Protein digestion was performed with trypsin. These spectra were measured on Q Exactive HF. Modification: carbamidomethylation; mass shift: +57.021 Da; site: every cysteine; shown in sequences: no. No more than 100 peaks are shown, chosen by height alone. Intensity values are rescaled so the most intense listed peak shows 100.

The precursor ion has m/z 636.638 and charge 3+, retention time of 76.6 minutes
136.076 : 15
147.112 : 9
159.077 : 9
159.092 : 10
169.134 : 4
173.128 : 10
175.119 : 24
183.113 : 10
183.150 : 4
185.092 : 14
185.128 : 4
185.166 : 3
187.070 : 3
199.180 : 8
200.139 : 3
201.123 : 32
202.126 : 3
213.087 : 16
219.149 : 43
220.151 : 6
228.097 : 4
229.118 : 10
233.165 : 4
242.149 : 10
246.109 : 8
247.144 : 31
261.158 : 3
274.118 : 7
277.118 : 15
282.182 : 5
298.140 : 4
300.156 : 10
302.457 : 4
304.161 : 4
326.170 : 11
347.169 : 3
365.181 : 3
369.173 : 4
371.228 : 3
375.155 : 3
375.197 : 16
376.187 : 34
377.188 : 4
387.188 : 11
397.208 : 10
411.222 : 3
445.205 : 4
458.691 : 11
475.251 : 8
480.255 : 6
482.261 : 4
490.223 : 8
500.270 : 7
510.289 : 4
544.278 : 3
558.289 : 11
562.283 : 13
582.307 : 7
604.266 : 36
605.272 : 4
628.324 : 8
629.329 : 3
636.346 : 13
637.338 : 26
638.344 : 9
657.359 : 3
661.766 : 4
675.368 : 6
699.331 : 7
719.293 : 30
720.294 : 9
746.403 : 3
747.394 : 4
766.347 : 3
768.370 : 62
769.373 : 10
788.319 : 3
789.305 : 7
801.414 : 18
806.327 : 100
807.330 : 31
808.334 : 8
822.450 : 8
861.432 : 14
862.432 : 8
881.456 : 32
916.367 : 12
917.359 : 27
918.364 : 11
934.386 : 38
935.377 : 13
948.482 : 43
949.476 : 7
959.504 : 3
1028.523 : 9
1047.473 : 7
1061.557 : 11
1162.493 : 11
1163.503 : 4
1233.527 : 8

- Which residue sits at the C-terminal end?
  R = arginine.

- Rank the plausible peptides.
  VFEVSLADLQSDNDAER, near certain

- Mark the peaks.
  y(1) = 175.119; y(2) = 304.161; y(3) = 375.197; y(4) = 490.223; y(5) = 604.266; y(6) = 719.293; y(7) = 806.327; y(8) = 934.386; y(9) = 1047.473; y(10) = 1162.493; y(11) = 1233.527; b(2) = 247.144; b(3) = 376.187; b(4) = 475.251; b(5) = 562.283; b(6) = 675.368; b(7) = 746.403; b(8) = 861.432; y(7)-H2O = 788.319; y(7)-NH3 = 789.305; y(8)-H2O = 916.367; y(8)-NH3 = 917.359; y(8)-H2O++ = 458.691; b(5)-H2O = 544.278; b(6)-H2O = 657.359; a(2) = 219.149; internal-AD-CO = 159.077; internal-SL-CO = 173.128; internal-SL-H2O = 183.113; internal-LA = 185.128; internal-AD = 187.070; internal-SL = 201.123; internal-EV = 229.118; internal-LQ = 242.149; internal-FE = 277.118; internal-LAD = 300.156; internal-VSLA = 371.228; internal-SLAD = 387.188; internal-SL isotope = 202.126; a(2) isotope = 220.151; b(3) isotope = 377.188; y(5) isotope = 605.272; y(6) isotope = 720.294; y(7) isotope = 807.330; y(7) 2nd isotope = 808.334; b(8) isotope = 862.432; y(8)-NH3 isotope = 918.364; y(10) isotope = 1163.503

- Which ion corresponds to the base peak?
  The signal at m/z 806.327 is annotated y(7): the last 7 residues (SDNDAER), charge 1+.